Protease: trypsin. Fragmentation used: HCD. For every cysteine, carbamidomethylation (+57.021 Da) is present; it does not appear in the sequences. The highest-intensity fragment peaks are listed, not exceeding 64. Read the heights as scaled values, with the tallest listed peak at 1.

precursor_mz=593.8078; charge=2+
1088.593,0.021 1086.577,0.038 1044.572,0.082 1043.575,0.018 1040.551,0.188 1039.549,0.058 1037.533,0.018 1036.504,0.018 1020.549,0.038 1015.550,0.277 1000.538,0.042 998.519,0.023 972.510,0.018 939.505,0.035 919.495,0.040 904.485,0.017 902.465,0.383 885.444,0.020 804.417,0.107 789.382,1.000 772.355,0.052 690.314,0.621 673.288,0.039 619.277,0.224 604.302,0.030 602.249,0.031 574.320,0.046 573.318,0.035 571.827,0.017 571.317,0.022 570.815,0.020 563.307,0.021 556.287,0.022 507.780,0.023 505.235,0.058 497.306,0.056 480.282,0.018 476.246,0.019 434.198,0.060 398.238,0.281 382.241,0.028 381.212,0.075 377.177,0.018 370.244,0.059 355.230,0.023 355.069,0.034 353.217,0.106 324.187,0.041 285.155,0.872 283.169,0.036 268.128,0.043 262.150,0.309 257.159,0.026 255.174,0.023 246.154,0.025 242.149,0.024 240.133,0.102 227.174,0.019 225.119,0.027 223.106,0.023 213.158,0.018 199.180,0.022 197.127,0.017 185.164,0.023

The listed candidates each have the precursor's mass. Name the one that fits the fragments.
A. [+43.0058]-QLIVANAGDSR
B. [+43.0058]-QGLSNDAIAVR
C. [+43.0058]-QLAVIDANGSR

Option A. Matched b and y ions stand at 12 for A, 1 for B and 5 for C.

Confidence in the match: 99%
Fragment assignments: y2 = 262.150; y3 = 377.177; y4 = 434.198; y5 = 505.235; y6 = 619.277; y7 = 690.314; y8 = 789.382; y9 = 902.465; y10 = 1015.550; b2 = 285.155; b3 = 398.238; b4 = 497.306; y6-NH3 = 602.249; y7-NH3 = 673.288; y8-NH3 = 772.355; y9-NH3 = 885.444; y10-NH3 = 998.519; b2-NH3 = 268.128; b3-NH3 = 381.212; b4-NH3 = 480.282; a2 = 257.159; a3 = 370.244; internal IV-CO = 185.164; internal LI-CO = 199.180; internal IV = 213.158; internal LI = 227.174